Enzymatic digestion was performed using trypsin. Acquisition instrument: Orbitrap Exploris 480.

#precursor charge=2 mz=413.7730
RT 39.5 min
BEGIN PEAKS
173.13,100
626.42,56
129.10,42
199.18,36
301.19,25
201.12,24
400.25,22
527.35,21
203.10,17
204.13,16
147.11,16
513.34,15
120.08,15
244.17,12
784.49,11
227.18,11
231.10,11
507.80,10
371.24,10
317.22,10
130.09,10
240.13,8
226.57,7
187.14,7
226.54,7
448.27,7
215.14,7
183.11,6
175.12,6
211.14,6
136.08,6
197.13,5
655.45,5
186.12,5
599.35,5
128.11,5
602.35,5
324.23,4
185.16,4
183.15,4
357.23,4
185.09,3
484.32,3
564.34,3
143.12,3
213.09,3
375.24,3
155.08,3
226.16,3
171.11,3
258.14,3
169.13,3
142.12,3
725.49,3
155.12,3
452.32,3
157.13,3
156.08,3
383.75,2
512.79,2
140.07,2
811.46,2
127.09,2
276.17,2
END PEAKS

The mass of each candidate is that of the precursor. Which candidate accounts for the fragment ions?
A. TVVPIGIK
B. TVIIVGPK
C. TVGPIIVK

Candidate B, TVIIVGPK.

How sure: very high
Peak labels: y1 +K at 147.11; y2 +P at 244.17; y3 +G at 301.19; y4 +V at 400.25; y5 +I at 513.34; y6 +I at 626.42; y7 +V at 725.49; b2 +TV at 201.12; y1-H2O at 129.10; y1-NH3 at 130.09; y2-H2O at 226.16; b2-H2O at 183.11; a2 at 173.13; internal GP-CO at 127.09; internal GP at 155.08; internal II-CO at 199.18; internal II at 227.18